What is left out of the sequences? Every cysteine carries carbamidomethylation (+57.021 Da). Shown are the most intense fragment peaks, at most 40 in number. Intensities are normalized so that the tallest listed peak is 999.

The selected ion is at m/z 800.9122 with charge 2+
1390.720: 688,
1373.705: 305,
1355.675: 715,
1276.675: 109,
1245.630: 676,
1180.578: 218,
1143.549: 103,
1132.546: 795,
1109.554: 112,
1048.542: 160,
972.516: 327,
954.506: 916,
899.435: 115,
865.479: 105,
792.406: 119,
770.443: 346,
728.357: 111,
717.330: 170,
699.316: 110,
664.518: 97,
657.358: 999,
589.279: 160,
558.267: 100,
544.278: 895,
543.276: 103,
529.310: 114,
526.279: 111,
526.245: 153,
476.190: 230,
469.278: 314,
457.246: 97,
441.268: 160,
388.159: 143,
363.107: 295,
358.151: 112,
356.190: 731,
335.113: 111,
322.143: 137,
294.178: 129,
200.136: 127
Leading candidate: NIQLCW[Oxidation]ILSYFK
Conf.: probable, 90%
PTMs: oxidation on W6
Elemental formula: C76H113N17O19S
Intensity explained: 67%
Bonds covered: 9 of 11
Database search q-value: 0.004
Stretches of unproven order: N1-I2, F11-K12
What each peak is: a2 (200.136), y2 (294.178), b3 (356.190), y3 (457.246), b4 (469.278), y4 (544.278), y8-NH3++ (558.267), int. LCW[Oxidation]I (589.279), y5 (657.358), y6 (770.443), prec-NH3++ (792.406), y7-H2O (954.506), y7 (972.516), y8 (1132.546), y9 (1245.630), y10-H2O (1355.675), y10 (1373.705)

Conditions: Species of origin: Mus musculus. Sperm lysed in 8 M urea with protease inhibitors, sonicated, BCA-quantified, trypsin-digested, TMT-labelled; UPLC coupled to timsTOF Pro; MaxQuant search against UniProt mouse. The sample: material: sperm from caudal epididymis; time: 8 weeks old; multiplexed genotypes: Tmem232 knockout and wild type. For digestion, trypsin was used. MS used: timsTOF Pro. Multiply charged fragments may be listed at their singly charged m/z, since the data were charge-deconvoluted.